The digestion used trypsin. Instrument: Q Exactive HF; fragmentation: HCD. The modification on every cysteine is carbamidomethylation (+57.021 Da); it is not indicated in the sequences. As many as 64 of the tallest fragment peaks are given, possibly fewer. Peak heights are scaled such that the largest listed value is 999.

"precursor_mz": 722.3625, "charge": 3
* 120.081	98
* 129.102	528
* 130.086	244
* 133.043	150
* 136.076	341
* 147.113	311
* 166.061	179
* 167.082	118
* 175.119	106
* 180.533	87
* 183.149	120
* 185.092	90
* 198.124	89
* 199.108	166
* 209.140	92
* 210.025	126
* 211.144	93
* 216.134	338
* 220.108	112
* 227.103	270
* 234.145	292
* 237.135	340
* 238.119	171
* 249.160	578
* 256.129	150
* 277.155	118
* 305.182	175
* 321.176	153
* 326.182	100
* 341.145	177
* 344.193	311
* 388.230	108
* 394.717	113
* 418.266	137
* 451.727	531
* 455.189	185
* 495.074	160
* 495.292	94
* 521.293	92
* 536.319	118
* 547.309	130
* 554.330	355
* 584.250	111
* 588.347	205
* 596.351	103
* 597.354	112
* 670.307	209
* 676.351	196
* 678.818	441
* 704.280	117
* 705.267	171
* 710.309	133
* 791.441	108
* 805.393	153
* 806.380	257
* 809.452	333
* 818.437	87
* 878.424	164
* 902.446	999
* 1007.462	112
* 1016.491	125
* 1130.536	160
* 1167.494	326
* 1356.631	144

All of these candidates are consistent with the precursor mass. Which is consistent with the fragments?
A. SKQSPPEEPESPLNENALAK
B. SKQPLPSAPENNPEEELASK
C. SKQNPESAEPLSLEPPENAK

B
Matches among the b and y ions: 3 for A, 18 for B and 3 for C.

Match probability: 99%
Matched peaks: y8 at 902.45 | y8 2+ at 451.73 | y1-H2O at 129.10 | y12 2+ at 678.82 | b5 at 554.33 | b2 at 216.13 | b8 at 809.45 | b3 at 344.19 | y1 at 147.11 | y2 at 234.15 | internal PE at 227.10 | y15 2+ at 806.38 | y1-NH3 at 130.09 | y12-NH3 2+ at 670.31 | y6 at 676.35 | internal PENN at 455.19 | internal PEN at 341.15 | y3 at 305.18 | internal PSA-H2O at 238.12 | b2-NH3 at 199.11 | y10 at 1130.54 | y7 at 805.39 | internal PSA at 256.13 | y12 at 1356.63 | y4 at 418.27 | y5 at 547.31 | y9 at 1016.49 | internal PL-CO at 183.15 | b5-H2O at 536.32 | internal PS-H2O at 167.08 | b8-H2O at 791.44 | b3-H2O at 326.18 | internal PL at 211.14 | internal PS at 185.09 | b2-H2O at 198.12
Probable second peptide in the scan: YICENQDSISSK (2+), giving b2 at 277.16 | y3 at 321.18 | y5 at 521.29 | y8 at 878.42 | y9 at 1007.46 | y10 at 1167.49